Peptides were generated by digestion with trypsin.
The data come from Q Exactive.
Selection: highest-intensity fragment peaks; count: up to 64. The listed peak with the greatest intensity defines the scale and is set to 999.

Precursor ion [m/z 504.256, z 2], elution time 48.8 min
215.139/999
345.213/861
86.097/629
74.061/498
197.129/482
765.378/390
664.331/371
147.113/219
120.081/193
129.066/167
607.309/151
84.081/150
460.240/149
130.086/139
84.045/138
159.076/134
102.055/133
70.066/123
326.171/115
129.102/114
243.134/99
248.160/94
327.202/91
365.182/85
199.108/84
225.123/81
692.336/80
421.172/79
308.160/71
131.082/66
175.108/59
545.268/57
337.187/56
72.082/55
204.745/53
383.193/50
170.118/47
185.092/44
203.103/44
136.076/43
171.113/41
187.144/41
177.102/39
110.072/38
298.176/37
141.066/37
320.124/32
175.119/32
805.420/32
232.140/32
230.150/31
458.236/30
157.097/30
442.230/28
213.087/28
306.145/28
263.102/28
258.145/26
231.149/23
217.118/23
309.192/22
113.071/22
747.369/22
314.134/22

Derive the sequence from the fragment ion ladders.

The precursor sits at m/z 504.256 with charge 2+, so the neutral mass is 1006.497 Da.

y series | from C-terminus | start H2O + H+ (19.018):
y1 147.113: +128.095 = K
y2 248.160: +101.047 = T
y3 345.213: +97.053 = P
y4 460.240: +115.027 = D
y5 607.309: +147.069 = F
y6 664.331: +57.022 = G
y7 765.378: +101.047 = T
Subtract the last y ion from the whole peptide (MH+): 242.13 = perhaps E + L/I, or K + N (order unknown)

Putting the steps together: (242.13 Da)TGFDPTK. This is not a full sequence.

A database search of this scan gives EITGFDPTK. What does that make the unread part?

242.13 = EI (calculated 242.127)
Calculated mass 1006.497 Da; observed 1006.497 Da.

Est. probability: 99%
Fragment assignments:
y1 147.113
y2 248.160
y3 345.213
y4 460.240
y5 607.309
y6 664.331
y7 765.378
y7++ 383.193
b2 243.134
y1-H2O 129.102
y1-NH3 130.086
y2-H2O 230.150
y3-H2O 327.202
y4-H2O 442.230
y7-H2O 747.369
b2-H2O 225.123
b3-H2O 326.171
a1 102.055
a2 215.139
internal-TG-CO 131.082
internal-TG-H2O 141.066
internal-TG 159.076
internal-PT-CO 171.113
internal-DP-CO 185.092
internal-PT 199.108
internal-DP 213.087
internal-FD 263.102
internal-TGF 306.145
internal-DPT 314.134
internal-GFD 320.124
internal-TGFD 421.172
P immonium 70.066
T immonium 74.061
E-H2O immonium 84.045
K-NH3 immonium 84.081
L/I immonium 86.097
F immonium 120.081
Likely co-fragmented peptide: TTIFSPEGR, 2+, precursor 504.26. Ions: y1 175.119, b2 203.103, y2 232.140, y4 458.236, y5 545.268, y6 692.336, y7 805.420